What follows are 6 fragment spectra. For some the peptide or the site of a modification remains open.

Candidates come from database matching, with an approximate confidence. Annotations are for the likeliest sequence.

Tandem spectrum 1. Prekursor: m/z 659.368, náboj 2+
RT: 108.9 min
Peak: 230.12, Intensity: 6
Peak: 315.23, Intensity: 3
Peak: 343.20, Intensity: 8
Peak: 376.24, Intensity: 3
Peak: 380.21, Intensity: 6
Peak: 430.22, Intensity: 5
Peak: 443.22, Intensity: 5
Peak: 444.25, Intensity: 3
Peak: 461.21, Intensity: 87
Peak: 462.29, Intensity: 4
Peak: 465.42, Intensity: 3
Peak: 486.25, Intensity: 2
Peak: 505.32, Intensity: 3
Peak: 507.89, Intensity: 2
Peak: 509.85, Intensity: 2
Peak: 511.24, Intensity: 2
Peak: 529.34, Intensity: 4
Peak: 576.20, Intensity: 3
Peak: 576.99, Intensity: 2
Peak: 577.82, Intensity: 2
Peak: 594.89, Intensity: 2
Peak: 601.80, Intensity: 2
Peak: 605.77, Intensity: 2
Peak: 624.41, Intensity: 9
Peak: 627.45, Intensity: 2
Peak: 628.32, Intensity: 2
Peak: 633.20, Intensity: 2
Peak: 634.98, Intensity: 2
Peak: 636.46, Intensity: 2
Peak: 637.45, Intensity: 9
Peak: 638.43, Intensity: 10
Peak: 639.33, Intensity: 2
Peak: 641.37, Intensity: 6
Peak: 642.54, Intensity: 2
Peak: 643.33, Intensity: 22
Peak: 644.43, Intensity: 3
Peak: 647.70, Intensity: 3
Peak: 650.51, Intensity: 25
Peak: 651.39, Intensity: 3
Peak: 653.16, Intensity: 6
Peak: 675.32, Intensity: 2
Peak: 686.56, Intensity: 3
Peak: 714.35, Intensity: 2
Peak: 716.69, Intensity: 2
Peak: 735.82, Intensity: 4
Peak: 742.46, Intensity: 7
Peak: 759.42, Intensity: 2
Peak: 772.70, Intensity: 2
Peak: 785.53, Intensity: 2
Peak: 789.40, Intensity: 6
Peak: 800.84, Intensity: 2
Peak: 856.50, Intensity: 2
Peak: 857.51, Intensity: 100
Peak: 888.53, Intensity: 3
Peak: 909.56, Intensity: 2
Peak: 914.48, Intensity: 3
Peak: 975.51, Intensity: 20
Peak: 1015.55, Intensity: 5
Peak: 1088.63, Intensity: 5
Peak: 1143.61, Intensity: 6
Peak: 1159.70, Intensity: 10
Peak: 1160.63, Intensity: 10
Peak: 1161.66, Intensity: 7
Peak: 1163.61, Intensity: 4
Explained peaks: 461.21 [y_4+], 576.20 [y_5+], 675.32 [y_6+], 789.40 [y_7+], 888.53 [y_8+], 975.51 [y_9+], 343.20 [b_1+], 430.22 [b_2+], 529.34 [b_3+], 643.33 [b_4+], 742.46 [b_5+], 857.51 [b_6+], 914.48 [b_7+], 1015.55 [b_8+], 1143.61 [b_9+], 443.22 [y_4-H2O+], 511.24 [b_3-H2O+], 315.23 [a_1+], 650.51 [precursor-H2O++], 462.29 [y_4+ isotope], 644.43 [b_4+ isotope]
First choice: (tmt)-LSVNVDGTQR
Certainty: 99%

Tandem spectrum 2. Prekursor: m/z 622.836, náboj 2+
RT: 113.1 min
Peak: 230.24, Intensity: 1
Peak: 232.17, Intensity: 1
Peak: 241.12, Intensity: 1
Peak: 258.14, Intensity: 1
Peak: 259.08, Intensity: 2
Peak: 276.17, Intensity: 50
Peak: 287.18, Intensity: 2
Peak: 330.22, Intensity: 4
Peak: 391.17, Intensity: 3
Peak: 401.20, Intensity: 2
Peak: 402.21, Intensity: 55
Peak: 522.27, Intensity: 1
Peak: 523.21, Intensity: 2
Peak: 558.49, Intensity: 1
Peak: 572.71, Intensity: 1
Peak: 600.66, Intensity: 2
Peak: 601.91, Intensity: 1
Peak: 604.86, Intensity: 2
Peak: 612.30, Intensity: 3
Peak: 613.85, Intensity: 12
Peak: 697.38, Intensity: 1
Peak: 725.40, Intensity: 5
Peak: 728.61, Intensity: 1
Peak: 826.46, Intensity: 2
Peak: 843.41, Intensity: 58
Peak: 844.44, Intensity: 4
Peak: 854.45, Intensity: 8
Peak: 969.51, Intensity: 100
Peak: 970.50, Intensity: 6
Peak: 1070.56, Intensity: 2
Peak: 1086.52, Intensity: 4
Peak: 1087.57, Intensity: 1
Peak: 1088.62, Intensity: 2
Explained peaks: 276.17 [y_2+], 391.17 [y_3+], 843.41 [y_7+], 287.18 [b_1+], 402.21 [b_2+], 612.30 [b_4+], 725.40 [b_5+], 854.45 [b_6+], 969.51 [b_7+], 1070.56 [b_8+], 613.85 [precursor-H2O++], 844.44 [y_7+ isotope], 970.50 [b_7+ isotope]
First choice: (tmt)-GDPLLEDTR
Certainty: 99%

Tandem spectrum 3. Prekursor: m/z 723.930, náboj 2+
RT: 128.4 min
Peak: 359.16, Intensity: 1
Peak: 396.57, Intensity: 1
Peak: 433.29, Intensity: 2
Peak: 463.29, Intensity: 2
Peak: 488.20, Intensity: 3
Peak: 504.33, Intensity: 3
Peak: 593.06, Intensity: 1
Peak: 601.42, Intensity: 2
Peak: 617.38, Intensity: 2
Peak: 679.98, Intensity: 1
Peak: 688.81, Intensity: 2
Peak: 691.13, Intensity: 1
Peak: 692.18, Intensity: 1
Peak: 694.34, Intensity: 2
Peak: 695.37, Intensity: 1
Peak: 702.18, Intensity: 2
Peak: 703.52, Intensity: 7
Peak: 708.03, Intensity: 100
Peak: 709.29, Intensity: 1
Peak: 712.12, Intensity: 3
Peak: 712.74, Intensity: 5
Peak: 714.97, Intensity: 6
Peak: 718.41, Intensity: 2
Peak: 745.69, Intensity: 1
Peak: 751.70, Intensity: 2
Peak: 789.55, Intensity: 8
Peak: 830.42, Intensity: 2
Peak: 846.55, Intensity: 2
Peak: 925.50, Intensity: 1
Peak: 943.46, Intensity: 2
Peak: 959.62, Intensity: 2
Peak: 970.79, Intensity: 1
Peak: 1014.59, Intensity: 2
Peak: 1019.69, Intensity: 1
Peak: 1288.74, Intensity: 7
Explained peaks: 433.29 [y_2+], 504.33 [y_3+], 488.20 [b_2+], 601.42 [b_3+], 830.42 [b_5+], 943.46 [b_6+], 1014.59 [b_7+], 925.50 [b_6-H2O+], 714.97 [precursor-H2O++]
First choice: (tmt)-EELQTLAGK(tmt)
Certainty: 90%

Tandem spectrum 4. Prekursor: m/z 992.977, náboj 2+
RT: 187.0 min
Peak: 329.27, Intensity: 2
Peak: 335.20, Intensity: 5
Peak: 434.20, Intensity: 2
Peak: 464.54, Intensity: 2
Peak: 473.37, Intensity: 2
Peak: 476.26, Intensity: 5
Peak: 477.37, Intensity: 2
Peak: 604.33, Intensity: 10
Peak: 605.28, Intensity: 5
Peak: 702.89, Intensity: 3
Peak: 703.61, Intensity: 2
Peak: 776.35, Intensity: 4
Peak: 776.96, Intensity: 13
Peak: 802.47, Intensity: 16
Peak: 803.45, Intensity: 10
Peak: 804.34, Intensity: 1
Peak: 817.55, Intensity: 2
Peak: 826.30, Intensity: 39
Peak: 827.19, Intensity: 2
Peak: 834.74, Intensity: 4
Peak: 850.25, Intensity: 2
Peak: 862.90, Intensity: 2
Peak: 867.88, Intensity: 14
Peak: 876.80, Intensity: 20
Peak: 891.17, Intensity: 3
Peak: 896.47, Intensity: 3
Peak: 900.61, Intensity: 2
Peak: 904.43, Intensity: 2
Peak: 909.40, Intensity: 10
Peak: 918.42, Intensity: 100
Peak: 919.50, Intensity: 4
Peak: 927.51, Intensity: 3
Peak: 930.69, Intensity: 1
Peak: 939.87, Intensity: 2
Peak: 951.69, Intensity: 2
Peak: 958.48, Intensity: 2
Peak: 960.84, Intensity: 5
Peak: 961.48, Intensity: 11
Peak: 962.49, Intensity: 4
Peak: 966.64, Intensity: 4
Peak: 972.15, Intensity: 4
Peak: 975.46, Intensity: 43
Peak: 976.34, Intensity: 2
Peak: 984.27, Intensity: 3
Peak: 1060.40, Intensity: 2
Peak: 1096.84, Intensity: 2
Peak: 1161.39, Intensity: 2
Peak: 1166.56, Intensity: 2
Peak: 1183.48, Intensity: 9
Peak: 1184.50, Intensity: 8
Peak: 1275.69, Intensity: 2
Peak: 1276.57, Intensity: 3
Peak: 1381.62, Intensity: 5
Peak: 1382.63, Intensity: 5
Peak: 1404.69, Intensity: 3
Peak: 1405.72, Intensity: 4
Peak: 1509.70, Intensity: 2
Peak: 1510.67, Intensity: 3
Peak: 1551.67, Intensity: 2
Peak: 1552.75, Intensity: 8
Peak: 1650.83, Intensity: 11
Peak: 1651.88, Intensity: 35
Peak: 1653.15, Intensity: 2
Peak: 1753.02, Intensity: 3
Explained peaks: 335.20 [y_3+], 434.20 [y_4+], 1183.48 [y_10+], 1381.62 [y_12+], 1509.70 [y_13+], 329.27 [b_1+], 476.26 [b_2+], 604.33 [b_3+], 802.47 [b_5+], 1275.69 [b_9+], 1404.69 [b_10+], 1551.67 [b_11+], 1650.83 [b_12+], 909.40 [y_8-NH3+], 803.45 [b_5+ isotope], 1184.50 [y_10+ isotope], 1382.63 [y_12+ isotope]
First choice: (tmt)-VFQPTPC(cam)SEEFVTTN
Certainty: 90%

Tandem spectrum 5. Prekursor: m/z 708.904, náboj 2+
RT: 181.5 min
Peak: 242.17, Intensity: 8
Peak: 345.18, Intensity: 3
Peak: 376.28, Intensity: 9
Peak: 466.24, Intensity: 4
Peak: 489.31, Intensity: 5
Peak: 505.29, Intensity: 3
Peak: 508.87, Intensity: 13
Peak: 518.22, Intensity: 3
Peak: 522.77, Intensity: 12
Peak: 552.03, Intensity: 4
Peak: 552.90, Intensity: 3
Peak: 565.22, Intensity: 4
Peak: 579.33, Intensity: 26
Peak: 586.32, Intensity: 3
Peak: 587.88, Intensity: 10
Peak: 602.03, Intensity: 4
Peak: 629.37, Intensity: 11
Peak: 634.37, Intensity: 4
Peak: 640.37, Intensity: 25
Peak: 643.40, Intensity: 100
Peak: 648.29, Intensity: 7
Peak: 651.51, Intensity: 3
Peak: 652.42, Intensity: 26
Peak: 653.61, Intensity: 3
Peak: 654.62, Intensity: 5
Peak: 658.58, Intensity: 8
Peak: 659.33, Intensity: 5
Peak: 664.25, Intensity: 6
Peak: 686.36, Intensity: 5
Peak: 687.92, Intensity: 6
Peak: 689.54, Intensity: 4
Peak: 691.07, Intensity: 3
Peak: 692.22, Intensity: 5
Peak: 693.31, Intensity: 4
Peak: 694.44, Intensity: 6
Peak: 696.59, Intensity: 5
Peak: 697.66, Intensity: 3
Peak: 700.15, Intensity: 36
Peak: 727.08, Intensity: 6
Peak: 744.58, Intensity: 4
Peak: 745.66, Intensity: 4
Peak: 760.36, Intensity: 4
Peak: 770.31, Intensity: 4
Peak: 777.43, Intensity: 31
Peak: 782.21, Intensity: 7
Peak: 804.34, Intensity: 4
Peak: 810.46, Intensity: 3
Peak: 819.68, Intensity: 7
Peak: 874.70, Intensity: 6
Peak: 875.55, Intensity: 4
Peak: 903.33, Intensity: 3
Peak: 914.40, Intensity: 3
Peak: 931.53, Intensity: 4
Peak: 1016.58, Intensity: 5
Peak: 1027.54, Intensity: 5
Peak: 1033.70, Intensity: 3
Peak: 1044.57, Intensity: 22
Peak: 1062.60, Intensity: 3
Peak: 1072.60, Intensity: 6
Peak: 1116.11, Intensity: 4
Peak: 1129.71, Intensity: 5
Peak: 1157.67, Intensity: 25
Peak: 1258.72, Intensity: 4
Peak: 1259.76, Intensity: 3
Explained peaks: 640.37 [y_6+], 1072.60 [y_9+], 345.18 [b_1+], 648.29 [b_3+], 777.43 [b_4+], 931.53 [b_6+], 1044.57 [b_7+], 522.77 [b_7++], 1157.67 [b_8+], 579.33 [b_8++], 643.40 [b_9++], 242.17 [y_2-H2O+], 760.36 [b_4-NH3+], 914.40 [b_6-NH3+], 1027.54 [b_7-NH3+], 1016.58 [a_7+], 700.15 [precursor-H2O++]
First choice: (tmt)-DRFEPGILQL
Certainty: 99%

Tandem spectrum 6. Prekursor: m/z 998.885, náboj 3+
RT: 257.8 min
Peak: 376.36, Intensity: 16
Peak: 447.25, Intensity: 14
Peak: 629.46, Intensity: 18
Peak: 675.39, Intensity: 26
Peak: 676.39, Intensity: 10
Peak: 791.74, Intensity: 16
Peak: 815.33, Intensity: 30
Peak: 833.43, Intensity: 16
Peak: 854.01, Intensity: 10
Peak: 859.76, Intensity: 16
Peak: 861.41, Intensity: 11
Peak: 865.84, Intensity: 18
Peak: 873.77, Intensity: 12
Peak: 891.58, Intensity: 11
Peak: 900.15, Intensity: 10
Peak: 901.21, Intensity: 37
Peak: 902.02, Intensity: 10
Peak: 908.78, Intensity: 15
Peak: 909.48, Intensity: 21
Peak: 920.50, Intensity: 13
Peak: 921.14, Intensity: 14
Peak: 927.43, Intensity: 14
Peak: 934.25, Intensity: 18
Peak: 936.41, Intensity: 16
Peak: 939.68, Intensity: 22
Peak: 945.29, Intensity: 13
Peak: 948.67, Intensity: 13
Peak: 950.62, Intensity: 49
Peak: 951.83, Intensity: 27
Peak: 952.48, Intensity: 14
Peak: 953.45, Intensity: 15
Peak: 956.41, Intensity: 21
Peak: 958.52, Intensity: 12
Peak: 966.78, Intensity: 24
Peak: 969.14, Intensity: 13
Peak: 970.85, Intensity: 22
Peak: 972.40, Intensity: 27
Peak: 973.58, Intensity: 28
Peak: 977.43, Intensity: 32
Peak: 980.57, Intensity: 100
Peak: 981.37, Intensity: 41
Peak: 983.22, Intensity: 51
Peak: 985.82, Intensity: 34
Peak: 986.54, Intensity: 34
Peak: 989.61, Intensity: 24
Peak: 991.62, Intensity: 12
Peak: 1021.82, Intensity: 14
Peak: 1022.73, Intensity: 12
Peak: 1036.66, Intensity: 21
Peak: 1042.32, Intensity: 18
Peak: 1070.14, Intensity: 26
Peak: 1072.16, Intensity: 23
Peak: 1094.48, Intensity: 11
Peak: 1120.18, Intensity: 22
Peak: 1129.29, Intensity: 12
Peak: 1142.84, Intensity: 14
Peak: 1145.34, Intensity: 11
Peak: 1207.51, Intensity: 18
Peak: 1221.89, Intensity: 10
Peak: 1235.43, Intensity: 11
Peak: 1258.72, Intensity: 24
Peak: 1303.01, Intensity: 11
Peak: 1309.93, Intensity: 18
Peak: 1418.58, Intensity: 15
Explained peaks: no assignments
First choice: no confident match

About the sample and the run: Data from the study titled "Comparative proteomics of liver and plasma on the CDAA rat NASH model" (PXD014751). Derived from Rattus norvegicus. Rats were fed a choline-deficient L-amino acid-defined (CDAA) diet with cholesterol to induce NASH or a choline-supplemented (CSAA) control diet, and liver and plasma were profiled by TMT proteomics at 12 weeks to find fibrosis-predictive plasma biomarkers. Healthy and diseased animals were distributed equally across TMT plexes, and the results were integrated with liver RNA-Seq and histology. Conditions of this sample: strain: Han Wistar (RjHan:WI); time: 12 weeks on diet; diet: CDAA and CSAA animals mixed in one TMT plex. Enzyme used for proteolysis: trypsin. Tandem mass spectra were obtained on Orbitrap Fusion Lumos by means of CID fragmentation. Fragment m/z values are accurate only to about 0.5.